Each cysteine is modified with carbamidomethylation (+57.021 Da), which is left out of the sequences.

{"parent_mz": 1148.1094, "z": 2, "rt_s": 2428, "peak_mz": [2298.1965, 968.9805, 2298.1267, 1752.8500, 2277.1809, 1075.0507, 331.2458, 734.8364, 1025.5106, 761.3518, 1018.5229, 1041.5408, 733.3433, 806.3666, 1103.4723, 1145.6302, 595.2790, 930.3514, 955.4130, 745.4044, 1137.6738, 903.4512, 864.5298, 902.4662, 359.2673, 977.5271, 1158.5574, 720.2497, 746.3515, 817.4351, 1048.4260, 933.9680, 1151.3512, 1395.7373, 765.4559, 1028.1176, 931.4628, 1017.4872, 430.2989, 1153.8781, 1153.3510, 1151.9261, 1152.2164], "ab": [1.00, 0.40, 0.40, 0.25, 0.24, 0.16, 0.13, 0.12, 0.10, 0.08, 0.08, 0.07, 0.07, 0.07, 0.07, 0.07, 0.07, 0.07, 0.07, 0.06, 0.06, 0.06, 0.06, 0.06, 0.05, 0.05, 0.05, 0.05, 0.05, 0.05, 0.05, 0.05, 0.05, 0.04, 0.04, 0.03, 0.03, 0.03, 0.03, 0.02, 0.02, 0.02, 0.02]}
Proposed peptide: ITAWTGDRDAAHSVEAAIALVK (confidence 0.90)
Monoisotopic mass: 2294.2019 Da
Precursor error: +1.0 ppm
Explained intensity: 24%
Cleavages seen: 6 of 21
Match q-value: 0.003
Source protein: Large ribosomal subunit protein uL1 (rplA, B8H0P3)
Taxon: Caulobacter vibrioides
Neutral mass: 2294.204 Da
Residues whose order the peaks leave open: I1-A11, H12-A17
Matched peaks: 359.2673 y3, 430.2989 y4, 968.9805 b19++, 1025.5106 b20++, 1075.0507 b21++, 1137.6738 y11, 1158.5574 b11, 1752.8500 b17

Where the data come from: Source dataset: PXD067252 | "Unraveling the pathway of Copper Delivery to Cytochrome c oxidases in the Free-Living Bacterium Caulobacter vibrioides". Sample source (organism): Caulobacter vibrioides NA1000. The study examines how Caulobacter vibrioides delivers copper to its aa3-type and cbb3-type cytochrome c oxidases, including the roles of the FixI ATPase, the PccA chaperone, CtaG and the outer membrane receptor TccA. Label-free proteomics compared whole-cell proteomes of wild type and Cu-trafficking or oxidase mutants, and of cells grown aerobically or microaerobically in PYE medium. Experimental condition: strain: NA1000; material: whole cells. Protein cleavage by trypsin. The instrument was timsTOF Pro.